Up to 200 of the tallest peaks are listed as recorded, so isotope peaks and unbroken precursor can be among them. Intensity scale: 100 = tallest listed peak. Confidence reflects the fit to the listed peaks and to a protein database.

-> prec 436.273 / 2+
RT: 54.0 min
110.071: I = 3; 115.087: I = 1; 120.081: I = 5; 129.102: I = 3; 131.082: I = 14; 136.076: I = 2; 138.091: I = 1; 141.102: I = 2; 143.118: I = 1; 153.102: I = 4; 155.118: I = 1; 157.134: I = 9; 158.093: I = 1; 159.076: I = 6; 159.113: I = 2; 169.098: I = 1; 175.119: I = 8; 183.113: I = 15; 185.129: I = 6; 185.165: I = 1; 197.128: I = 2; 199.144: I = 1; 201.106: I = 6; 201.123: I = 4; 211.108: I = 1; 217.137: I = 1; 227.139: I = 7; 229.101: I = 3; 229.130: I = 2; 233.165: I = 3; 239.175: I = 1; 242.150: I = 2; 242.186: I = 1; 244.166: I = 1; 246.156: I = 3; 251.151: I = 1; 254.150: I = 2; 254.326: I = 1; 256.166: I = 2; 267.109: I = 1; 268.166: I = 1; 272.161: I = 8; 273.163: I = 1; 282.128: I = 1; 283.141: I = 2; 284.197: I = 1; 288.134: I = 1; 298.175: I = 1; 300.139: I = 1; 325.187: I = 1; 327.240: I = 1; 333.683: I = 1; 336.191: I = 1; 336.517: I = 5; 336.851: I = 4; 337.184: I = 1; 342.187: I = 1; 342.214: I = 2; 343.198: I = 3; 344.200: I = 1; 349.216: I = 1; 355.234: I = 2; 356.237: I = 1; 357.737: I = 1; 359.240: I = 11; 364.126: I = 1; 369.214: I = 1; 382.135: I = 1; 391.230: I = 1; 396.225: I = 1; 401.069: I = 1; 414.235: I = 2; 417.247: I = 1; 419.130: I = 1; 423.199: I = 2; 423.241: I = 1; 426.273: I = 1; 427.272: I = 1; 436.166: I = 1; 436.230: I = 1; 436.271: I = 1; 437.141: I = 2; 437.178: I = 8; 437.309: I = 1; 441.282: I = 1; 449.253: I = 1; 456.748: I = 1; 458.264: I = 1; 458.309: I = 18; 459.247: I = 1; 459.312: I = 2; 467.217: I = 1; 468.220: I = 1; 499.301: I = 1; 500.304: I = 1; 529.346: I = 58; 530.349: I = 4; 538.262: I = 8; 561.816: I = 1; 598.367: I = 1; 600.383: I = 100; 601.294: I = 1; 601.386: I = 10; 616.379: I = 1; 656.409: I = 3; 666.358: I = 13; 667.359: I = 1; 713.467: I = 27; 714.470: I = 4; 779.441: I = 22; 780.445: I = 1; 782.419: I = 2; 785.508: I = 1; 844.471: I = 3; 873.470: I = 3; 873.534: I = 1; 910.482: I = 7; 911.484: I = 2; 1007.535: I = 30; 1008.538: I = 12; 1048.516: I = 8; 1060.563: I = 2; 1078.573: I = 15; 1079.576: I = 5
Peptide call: SAIAAVIAR
Estimated confidence: 0.99
Molecular formula: C38H70N12O11 | Monoisotopic mass: 870.5287 Da | Matched intensity: 54% | Bonds covered: 7 of 8 | Protein: Interferon alpha-inducible protein 27, mitochondrial (IFI27, P40305) | Protein positions: 112-120 | Order not shown by the fragments: S1-A2
Ions assigned:
y(1)	175.12
y(2)	246.16
y(3)	359.24
y(4)	458.31
y(5)	529.35
y(6)	600.38
y(7)	713.47
b(2)	159.08
b(3)	272.16
b(4)	343.20
b(5)	414.24
y(1)-NH3	158.09
y(2)-NH3	229.13
y(3)-NH3	342.21
y(4)-NH3	441.28
b(3)-H2O	254.15
b(4)-H2O	325.19
b(5)-H2O	396.23
a(2)	131.08
a(3)	244.17
p²⁺	436.27
AI-CO internal	157.13
AI internal	185.13
AAV internal	242.15
AIA internal	256.17
AVI internal	284.20
IAAV internal	355.23
b(3) M+1	273.16
b(4) M+1	344.20
IAAV internal M+1	356.24
y(4) M+1	459.31
y(5) M+1	530.35
y(6) M+1	601.39
y(7) M+1	714.47
Likely also present: EVAPMLKAREY, 3+, precursor 436.23. Ions: y(4) 538.26, y(5) 666.36, y(6) 779.44, y(7) 910.48, y(8) 1007.54, y(9) 1078.57

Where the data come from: The sample was prepared from Homo sapiens. Digestion protocol: none (no protease). Recorded on Orbitrap Ascend.